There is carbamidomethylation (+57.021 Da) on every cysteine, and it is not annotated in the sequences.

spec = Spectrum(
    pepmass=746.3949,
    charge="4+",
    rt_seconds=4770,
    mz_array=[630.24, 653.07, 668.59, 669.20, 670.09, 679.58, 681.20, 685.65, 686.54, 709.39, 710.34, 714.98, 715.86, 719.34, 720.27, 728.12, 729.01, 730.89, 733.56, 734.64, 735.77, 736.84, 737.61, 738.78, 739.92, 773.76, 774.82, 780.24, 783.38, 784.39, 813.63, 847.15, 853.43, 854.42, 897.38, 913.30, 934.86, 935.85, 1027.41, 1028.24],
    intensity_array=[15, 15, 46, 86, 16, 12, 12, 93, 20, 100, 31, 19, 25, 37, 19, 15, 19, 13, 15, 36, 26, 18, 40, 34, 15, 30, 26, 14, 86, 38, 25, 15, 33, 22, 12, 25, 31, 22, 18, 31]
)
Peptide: LNSLVSDLALYDIAGTPGVAADVSHINTR, very likely
Calculated monoisotopic mass: 2981.5458 Da
Precursor error: +1.6 ppm
Share of listed intensity explained: 14%
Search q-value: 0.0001
Fragment ions: 719.34 = y14++, 783.38 = y16++, 897.38 = y18++, 773.76 = b15++

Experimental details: Cleavage enzyme: trypsin. The fragments were produced by CID. Low-resolution MS/MS; allow 0.5 m/z on fragment masses.